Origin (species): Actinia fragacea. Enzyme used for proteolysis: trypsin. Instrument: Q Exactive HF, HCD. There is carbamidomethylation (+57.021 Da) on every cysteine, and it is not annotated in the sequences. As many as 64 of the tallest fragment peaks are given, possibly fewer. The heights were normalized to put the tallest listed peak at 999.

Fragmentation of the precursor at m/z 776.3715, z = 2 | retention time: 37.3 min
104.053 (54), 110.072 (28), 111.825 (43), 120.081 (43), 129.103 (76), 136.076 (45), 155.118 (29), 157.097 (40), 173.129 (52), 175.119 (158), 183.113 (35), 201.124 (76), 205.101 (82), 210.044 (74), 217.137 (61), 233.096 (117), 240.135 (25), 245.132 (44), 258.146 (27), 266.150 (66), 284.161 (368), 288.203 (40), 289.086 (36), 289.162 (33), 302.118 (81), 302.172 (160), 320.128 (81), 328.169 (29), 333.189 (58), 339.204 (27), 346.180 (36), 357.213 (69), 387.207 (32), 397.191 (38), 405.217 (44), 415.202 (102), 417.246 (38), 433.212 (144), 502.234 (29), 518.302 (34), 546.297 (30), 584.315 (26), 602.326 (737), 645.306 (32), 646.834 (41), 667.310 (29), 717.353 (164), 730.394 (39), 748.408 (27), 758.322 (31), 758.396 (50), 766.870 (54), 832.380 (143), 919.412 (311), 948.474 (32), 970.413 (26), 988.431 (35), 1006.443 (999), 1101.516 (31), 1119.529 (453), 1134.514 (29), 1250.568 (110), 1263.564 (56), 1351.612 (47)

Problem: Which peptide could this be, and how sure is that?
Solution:
1) LSTMLSSDDPTASAR - 0.99

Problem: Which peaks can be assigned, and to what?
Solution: 104.05 -> M immonium, 173.13 -> a2, 175.12 -> y1, 183.11 -> b2-H2O, 201.12 -> b2, 205.10 -> internal-TM-CO, 217.14 -> internal-ML-CO, 233.10 -> internal-TM, 245.13 -> internal-ML, 284.16 -> b3-H2O, 302.12 -> internal-STM-H2O, 302.17 -> b3, 320.13 -> internal-STM, 328.17 -> internal-TML-H2O, 333.19 -> y3, 346.18 -> internal-TML, 405.22 -> a4, 415.20 -> b4-H2O, 433.21 -> b4, 518.30 -> a5, 546.30 -> b5, 584.32 -> y6-H2O, 602.33 -> y6, 667.31 -> y13-H2O++, 717.35 -> y7, 832.38 -> y8, 919.41 -> y9, 988.43 -> y10-H2O, 1006.44 -> y10, 1101.52 -> y11-H2O, 1119.53 -> y11, 1250.57 -> y12, 1351.61 -> y13

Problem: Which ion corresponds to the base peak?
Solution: The annotation at m/z 1006.443 is y10, which stands for the last 10 residues (SSDDPTASAR), charge 1+.

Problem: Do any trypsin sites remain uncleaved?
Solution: No missed cleavages.

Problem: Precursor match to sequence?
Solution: Since the calculated m/z is 776.3696, the error works out to +2.5 ppm.

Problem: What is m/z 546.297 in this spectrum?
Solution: m/z: 546.297 | Ion: b5 | Description: the first 5 residues (LSTML), charge 1+